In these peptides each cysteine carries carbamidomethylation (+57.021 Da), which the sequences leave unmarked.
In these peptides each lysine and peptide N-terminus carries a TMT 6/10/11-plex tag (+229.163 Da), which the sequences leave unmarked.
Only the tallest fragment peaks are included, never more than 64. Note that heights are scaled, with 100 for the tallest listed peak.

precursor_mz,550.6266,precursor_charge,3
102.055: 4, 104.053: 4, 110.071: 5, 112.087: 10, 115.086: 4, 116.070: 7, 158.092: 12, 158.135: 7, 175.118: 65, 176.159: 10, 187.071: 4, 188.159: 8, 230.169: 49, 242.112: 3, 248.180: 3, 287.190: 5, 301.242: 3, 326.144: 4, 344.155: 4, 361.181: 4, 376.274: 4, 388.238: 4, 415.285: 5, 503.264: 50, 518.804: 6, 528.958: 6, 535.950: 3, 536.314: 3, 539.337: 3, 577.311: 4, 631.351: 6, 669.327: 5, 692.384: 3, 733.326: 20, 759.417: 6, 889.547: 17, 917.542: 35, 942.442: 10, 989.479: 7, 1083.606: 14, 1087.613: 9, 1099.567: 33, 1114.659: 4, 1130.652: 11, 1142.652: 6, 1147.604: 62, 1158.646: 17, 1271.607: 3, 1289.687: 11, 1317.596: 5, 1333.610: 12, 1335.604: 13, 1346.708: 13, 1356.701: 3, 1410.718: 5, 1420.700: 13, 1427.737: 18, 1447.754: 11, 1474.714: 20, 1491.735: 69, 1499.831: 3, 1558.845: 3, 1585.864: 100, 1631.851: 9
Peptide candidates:
1. GTDGKPGAM[+15.9949]GER: very high
Modified residues: oxidation on M9; Chemical formula: C62[13C]8H118N18[15N]2O23S; Mass error: -1.7 ppm; Bonds covered: 9 of 11; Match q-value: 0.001; Taxon: Nematostella vectensis; Observed mass: 1648.858 Da; Stretches of unproven order: G4-K5, P6-G7
Peak annotations:
102.055: 4 immonium E, 104.053: 4 immonium M, 110.071: 5 ?, 112.087: 10 immonium R-NH3, 115.086: 4 ?, 116.070: 7 ?, 158.092: 12 y1-NH3, 158.135: 7 ?, 175.118: 65 y1, 176.159: 10 ?, 187.071: 4 ?, 188.159: 8 ?, 230.169: 49 whole tag, 242.112: 3 ?, 248.180: 3 ?, 287.190: 5 b1, 301.242: 3 ?, 326.144: 4 ?, 344.155: 4 y3-NH3, 361.181: 4 y3, 376.274: 4 ?, 388.238: 4 b2, 415.285: 5 ?, 503.264: 50 b3, 518.804: 6 ?, 528.958: 6 ?, 535.950: 3 ?, 536.314: 3 b7++, 539.337: 3 ?, 577.311: 4 ?, 631.351: 6 ?, 669.327: 5 y7-CH4SO, 692.384: 3 ?, 733.326: 20 y7, 759.417: 6 ?, 889.547: 17 a5, 917.542: 35 b5, 942.442: 10 ?, 989.479: 7 ?, 1083.606: 14 y9-CH4SO, 1087.613: 9 ?, 1099.567: 33 ?, 1114.659: 4 a8, 1130.652: 11 ?, 1142.652: 6 b8, 1147.604: 62 y9, 1158.646: 17 ?, 1271.607: 3 ?, 1289.687: 11 b9, 1317.596: 5 ?, 1333.610: 12 ?, 1335.604: 13 ?, 1346.708: 13 b10, 1356.701: 3 ?, 1410.718: 5 ?, 1420.700: 13 ?, 1427.737: 18 ?, 1447.754: 11 ?, 1474.714: 20 ?, 1491.735: 69 ?, 1499.831: 3 ?, 1558.845: 3 ?, 1585.864: 100 ?, 1631.851: 9 ?

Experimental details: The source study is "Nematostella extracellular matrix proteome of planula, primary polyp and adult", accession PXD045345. This sample is of Nematostella vectensis origin. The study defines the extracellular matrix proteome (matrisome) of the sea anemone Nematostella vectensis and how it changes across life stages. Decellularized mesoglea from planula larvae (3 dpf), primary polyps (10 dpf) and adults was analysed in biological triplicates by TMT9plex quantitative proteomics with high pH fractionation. Sample details: material: decellularized mesoglea (extracellular matrix). Proteins were cut into peptides with trypsin. Instrument: Q Exactive.